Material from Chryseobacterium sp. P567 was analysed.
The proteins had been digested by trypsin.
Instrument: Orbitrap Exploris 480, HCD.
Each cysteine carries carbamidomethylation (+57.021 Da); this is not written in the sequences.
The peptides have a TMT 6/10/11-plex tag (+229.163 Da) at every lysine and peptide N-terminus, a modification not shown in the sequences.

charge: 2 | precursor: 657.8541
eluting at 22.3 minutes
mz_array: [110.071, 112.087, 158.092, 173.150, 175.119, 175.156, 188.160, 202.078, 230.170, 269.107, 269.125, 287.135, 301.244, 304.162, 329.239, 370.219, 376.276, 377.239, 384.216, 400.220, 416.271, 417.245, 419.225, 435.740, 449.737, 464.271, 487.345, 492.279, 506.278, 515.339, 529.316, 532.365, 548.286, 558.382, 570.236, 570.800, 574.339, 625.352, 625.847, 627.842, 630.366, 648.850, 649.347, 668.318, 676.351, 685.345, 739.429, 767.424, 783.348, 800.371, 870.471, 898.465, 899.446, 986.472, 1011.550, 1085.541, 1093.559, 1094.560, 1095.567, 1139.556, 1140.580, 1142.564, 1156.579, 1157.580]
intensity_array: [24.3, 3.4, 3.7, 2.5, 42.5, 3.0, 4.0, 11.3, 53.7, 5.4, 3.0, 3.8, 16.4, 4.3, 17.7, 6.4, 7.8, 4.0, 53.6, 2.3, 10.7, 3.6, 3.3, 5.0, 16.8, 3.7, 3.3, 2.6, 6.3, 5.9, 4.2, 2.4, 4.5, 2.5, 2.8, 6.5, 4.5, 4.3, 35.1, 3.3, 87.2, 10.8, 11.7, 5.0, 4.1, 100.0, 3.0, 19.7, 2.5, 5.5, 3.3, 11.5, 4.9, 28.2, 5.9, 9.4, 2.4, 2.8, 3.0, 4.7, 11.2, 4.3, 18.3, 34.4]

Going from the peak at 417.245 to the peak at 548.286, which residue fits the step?
The distance between the peaks is 131.041, which fits the residue mass of methionine (M), 131.040.

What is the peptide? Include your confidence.
VSVDHMIER
Match probability: 0.99

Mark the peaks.
175.119 is y1; 304.162 is y2; 417.245 is y3; 548.286 is y4; 685.345 is y5; 800.371 is y6; 899.446 is y7; 986.472 is y8; 329.239 is b1; 416.271 is b2; 515.339 is b3; 630.366 is b4; 767.424 is b5; 384.216 is b5(2+); 898.465 is b6; 449.737 is b6(2+); 1011.550 is b7; 506.278 is b7(2+); 570.800 is b8(2+); 158.092 is y1-NH3; 287.135 is y2-NH3; 400.220 is y3-NH3; 668.318 is y5-NH3; 783.348 is y6-NH3; 301.244 is a1; 487.345 is a3; 739.429 is a5; 870.471 is a6; 648.850 is parent-H2O(2+); 649.347 is parent-NH3(2+); 269.107 is internal HM; 110.071 is imm(H); 112.087 is imm(R-NH3); 230.170 is tag ion

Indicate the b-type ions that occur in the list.
b1, b2, b3, b4, b5, b6, b7 and b8.

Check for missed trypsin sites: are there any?
Count: 0.

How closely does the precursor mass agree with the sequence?
The expected m/z is 657.8555, making the error -2.1 ppm.